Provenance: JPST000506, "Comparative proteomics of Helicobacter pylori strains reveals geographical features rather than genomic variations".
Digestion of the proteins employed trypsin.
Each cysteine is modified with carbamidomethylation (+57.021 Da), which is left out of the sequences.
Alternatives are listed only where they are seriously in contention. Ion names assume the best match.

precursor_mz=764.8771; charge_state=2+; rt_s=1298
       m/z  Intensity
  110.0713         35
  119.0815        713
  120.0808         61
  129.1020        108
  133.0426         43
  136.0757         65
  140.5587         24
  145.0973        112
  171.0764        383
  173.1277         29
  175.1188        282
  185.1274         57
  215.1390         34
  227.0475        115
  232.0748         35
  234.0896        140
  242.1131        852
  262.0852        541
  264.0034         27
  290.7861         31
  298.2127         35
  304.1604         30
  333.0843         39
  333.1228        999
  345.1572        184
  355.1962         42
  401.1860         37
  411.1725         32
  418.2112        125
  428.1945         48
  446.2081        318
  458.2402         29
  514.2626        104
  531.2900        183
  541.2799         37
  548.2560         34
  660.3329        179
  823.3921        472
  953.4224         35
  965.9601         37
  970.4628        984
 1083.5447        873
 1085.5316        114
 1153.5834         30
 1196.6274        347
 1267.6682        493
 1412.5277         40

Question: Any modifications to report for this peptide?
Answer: None to report.

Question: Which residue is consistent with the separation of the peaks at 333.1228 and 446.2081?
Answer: A residue mass of 113.0841, that of leucine or isoleucine (L/I), matches the observed gap of 113.0853.

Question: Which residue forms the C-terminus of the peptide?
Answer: Arginine (R).

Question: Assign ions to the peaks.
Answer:
175.1188 → y1
304.1604 → y2
531.2900 → y4
660.3329 → y5
823.3921 → y6
970.4628 → y7
1083.5447 → y8
1196.6274 → y9
1267.6682 → y10
262.0852 → b2
333.1228 → b3
446.2081 → b4
514.2626 → y4-NH3
428.1945 → b4-H2O
541.2799 → b5-H2O
234.0896 → a2
418.2112 → a4
185.1274 → int(AL)
232.0748 → int(CA)
298.2127 → int(ALL)
345.1572 → int(CAL)
458.2402 → int(CALL)
120.0808 → immonium F
133.0426 → immonium C(cam)
136.0757 → immonium Y

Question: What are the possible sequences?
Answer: TCALLFYENLER
Probability correct: 98%

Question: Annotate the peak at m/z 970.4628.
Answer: m/z 970.4628 is assigned as y7, that is, the last 7 residues (FYENLER), charge 1+.

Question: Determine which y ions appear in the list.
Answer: y1, y2, y4, y5, y6, y7, y8, y9 and y10.

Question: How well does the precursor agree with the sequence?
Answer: Using the theoretical m/z of 764.8769, one obtains an error of +0.3 ppm.